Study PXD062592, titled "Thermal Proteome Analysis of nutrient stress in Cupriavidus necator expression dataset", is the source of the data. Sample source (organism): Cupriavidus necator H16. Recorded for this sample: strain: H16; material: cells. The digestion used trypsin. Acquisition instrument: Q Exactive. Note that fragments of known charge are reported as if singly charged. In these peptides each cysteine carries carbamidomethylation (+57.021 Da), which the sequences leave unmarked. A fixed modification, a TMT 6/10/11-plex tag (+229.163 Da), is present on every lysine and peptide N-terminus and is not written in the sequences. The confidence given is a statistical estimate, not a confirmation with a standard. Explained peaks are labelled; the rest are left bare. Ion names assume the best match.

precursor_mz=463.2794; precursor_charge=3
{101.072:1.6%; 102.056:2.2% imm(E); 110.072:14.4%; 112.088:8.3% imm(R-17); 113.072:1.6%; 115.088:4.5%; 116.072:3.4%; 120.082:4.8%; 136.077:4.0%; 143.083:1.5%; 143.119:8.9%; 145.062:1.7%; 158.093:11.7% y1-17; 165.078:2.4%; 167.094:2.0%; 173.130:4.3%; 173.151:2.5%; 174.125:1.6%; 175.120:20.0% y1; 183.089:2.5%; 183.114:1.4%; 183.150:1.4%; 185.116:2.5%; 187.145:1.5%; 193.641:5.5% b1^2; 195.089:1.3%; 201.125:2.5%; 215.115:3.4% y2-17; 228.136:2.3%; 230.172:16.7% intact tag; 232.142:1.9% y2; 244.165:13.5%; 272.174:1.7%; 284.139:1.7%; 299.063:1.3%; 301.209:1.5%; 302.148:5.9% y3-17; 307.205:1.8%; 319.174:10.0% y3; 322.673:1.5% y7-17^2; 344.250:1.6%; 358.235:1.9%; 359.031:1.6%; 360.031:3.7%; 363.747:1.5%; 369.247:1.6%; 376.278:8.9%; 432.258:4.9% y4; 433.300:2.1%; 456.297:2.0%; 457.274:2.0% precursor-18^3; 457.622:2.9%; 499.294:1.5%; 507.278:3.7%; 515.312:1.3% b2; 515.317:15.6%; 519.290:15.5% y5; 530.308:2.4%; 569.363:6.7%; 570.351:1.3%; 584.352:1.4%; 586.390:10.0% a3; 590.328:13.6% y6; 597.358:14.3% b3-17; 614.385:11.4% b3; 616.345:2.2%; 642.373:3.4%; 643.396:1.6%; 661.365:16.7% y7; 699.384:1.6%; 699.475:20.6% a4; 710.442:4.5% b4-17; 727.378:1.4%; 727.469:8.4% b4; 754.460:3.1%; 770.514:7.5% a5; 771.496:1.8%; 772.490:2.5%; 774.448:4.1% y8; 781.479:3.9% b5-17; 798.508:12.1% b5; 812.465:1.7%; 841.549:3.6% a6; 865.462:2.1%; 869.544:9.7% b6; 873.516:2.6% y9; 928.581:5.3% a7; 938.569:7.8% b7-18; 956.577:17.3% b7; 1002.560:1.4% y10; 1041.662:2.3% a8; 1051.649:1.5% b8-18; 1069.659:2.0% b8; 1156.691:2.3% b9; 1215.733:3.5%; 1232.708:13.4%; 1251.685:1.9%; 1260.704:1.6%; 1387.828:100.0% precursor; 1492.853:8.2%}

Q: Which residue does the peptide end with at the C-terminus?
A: Arginine, written R.

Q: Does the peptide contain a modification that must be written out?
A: No, none.

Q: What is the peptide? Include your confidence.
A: REVIAASISGR [firm, 99%]

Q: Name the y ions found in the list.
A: y1, y2, y3, y4, y5, y6, y7, y8, y9 and y10.